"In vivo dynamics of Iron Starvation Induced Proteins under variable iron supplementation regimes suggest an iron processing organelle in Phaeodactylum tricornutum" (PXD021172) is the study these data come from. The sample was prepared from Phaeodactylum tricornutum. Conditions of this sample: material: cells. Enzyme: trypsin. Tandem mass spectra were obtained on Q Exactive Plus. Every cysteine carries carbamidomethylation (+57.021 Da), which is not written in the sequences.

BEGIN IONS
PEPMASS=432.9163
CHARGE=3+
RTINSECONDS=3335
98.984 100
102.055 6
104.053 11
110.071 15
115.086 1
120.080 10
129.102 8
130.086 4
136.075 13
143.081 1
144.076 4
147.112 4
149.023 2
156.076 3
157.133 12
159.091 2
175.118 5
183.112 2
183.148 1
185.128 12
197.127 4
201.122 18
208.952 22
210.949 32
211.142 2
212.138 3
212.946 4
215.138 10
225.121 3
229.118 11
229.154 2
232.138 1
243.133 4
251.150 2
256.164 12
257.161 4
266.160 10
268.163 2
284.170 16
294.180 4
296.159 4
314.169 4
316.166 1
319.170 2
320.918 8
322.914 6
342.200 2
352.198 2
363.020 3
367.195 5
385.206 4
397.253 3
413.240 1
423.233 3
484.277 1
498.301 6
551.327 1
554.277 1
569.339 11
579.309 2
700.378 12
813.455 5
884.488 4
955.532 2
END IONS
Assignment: VELAALMATLHK
How sure: 0.99
Other contenders: none in contention
Modified residues: none | Chemical formula: C58H101N15O16S | Mass error: -0.1 ppm | Explained intensity: 38% | Backbone bonds with an ion: 10 of 11 | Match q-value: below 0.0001 | Protein: Endoplasmic reticulum oxidoreductin 1 (PTTT1_LOCUS38371, A0A8J9X520) | Organism: Phaeodactylum tricornutum | Measured neutral mass: 1295.727 Da
Peak assignments:
201.12	a2
284.17	y2
110.07	imm H
256.16	int. LAA
700.38	y6
569.34	y5
229.12	b2
104.05	imm M
266.16	y2-H2O
129.10	y1-H2O
102.06	imm E
498.30	y4
813.46	y7
147.11	y1
385.21	int. ELAA
884.49	y8
296.16	int. ELA-H2O
314.17	int. ELA
130.09	y1-NH3
397.25	y3
423.23	int. ATLH
955.53	y9
352.20	int. TLH
342.20	b3
484.28	b5
413.24	b4
316.17	int. ALM
551.33	y5-H2O